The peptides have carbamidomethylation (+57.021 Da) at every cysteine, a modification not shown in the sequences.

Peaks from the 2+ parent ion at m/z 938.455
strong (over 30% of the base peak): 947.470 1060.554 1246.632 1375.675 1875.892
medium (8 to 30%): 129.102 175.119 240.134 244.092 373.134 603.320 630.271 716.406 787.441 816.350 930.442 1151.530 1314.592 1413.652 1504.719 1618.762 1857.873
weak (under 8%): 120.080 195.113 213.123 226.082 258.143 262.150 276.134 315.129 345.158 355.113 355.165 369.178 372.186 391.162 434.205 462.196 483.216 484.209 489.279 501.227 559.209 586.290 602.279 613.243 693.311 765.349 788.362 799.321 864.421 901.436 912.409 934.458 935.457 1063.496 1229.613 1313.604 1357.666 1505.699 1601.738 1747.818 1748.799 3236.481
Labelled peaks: y1 = 175.119 | int(EN-H2O) = 226.082 | b2-H2O = 240.134 | int(EN) = 244.092 | b2 = 258.143 | y2 = 262.150 | int(ICA) = 345.158 | b3 = 372.186 | int(ENE) = 373.134 | b4-H2O = 483.216 | y4 = 489.279 | b4 = 501.227 | int(NEEW) = 559.209 | y5-NH3 = 586.290 | a5 = 602.279 | y5 = 603.320 | b5-NH3 = 613.243 | b5 = 630.271 | y6 = 716.406 | y7 = 787.441 | b6-NH3 = 799.321 | b6 = 816.350 | b7-NH3 = 912.409 | y8-NH3 = 930.442 | y8 = 947.470 | y9 = 1060.554 | y10-NH3 = 1229.613 | y10 = 1246.632 | y11-H2O = 1357.666 | y11 = 1375.675 | y12 = 1504.719 | y13-NH3 = 1601.738 | y13 = 1618.762 | parent = 1875.892
Interpretation: KENEEWICAINNISR, probability 99%
Mods: only the fixed ones
Elemental formula: C79H126N24O27S
Monoisotopic mass: 1874.8945 Da
Share of listed intensity explained: 72%
Observed mass: 1874.895 Da
Residues the ladder does not order: K1-E2, N12-I13

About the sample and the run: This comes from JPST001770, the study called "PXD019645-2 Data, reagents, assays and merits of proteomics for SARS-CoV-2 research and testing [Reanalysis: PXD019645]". Proteins were proteolysed with trypsin. MS instrument: Orbitrap Fusion Lumos.